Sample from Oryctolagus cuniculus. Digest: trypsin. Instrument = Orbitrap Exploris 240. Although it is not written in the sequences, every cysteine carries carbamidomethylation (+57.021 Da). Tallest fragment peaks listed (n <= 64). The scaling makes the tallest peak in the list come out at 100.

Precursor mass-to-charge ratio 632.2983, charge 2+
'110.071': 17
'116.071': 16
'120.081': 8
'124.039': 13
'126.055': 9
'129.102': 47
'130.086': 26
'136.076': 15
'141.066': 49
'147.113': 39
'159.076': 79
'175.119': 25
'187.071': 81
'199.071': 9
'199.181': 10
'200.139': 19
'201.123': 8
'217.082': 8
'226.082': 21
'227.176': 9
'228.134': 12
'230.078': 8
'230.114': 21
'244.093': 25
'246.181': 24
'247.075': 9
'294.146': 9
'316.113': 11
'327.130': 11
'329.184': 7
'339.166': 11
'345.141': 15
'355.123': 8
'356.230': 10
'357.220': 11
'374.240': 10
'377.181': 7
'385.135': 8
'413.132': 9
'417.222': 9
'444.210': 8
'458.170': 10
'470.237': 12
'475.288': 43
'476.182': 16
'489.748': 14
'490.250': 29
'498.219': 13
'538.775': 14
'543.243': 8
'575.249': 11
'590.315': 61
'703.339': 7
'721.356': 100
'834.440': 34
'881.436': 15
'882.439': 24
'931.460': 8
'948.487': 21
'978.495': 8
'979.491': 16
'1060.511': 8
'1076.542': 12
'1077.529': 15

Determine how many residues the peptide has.
11 residues long.

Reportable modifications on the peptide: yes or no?
No reportable modification.

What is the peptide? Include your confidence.
GEENLMDTQVK [high, 99%]

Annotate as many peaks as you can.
{"y1-H2O": 129.102, "y1-NH3": 130.086, "y1": 147.113, "a2": 159.076, "b2": 187.071, "internal-DT-H2O": 199.071, "internal-NL-CO": 200.139, "internal-DT": 217.082, "internal-EN-H2O": 226.082, "internal-NL": 228.134, "internal-TQ": 230.114, "internal-EN": 244.093, "y2": 246.181, "internal-MD": 247.075, "b3": 316.113, "internal-DTQ-H2O": 327.130, "internal-TQV": 329.184, "internal-DTQ": 345.141, "y3-H2O": 356.230, "y3": 374.240, "b4-NH3": 413.132, "internal-DTQV": 444.210, "y4": 475.288, "internal-MDTQ": 476.182, "b5": 543.243, "y5": 590.315, "y6-H2O": 703.339, "y6": 721.356, "y7": 834.440, "y8-NH3": 931.460, "y8": 948.487, "y9": 1077.529}

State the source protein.
T-complex protein 1 subunit theta (CCT8, G1SHZ8), residues 271 to 281.

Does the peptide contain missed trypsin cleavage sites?
Zero missed sites.